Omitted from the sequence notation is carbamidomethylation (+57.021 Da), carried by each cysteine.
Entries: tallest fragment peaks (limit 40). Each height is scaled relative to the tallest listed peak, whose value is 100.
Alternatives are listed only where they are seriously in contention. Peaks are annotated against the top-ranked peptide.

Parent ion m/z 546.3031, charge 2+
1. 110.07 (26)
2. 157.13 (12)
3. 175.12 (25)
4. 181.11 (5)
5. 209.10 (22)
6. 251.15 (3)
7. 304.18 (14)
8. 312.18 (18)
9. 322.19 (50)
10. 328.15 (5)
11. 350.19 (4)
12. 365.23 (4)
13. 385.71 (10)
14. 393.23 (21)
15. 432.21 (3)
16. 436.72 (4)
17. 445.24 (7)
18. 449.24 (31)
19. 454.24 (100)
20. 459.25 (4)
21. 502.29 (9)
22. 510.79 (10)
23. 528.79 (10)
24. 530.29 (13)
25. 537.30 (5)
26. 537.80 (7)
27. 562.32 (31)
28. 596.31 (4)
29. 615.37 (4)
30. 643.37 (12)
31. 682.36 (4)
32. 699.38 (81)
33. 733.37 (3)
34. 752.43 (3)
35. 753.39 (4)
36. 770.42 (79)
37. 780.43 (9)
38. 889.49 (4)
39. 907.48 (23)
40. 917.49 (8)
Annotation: 175.12 y(1) +R, 312.18 y(2) +H, 449.24 y(3) +H, 562.32 y(4) +I, 699.38 y(5) +H, 350.19 y(5)++, 770.42 y(6) +A, 385.71 y(6)++, 907.48 y(7) +H, 454.24 y(7)++, 510.79 y(8)++ +I, 322.19 b(3) +AIH, 393.23 b(4) +A, 530.29 b(5) +H, 643.37 b(6) +I, 780.43 b(7) +H, 917.49 b(8) +H, 459.25 b(8)++, 432.21 y(3)-NH3, 682.36 y(5)-NH3, 753.39 y(6)-NH3, 304.18 b(3)-H2O, 157.13 a(2), 365.23 a(4), 502.29 a(5), 615.37 a(6), 752.43 a(7), 889.49 a(8), 537.30 precursor-H2O++, 537.80 precursor-NH3++, 181.11 int(HA-CO), 209.10 int(HA), 251.15 int(IH), 110.07 immonium H
Best candidate: AIHAHIHHR (prob. 99%)
Calculated monoisotopic mass: 1090.5897 Da
Matched intensity: 95%
Measured neutral mass: 1090.592 Da

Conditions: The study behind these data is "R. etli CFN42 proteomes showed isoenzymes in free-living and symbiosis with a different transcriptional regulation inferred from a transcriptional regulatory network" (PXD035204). Organism(s): Rhizobium etli CFN 42. The sample: strain: CFN42; material: free-living cells; setting: free-living culture; time: 6 h growth; medium: minimal medium with ammonium chloride and succinate. Cleaved with trypsin. Fragmentation was carried out by HCD, with LTQ as the instrument.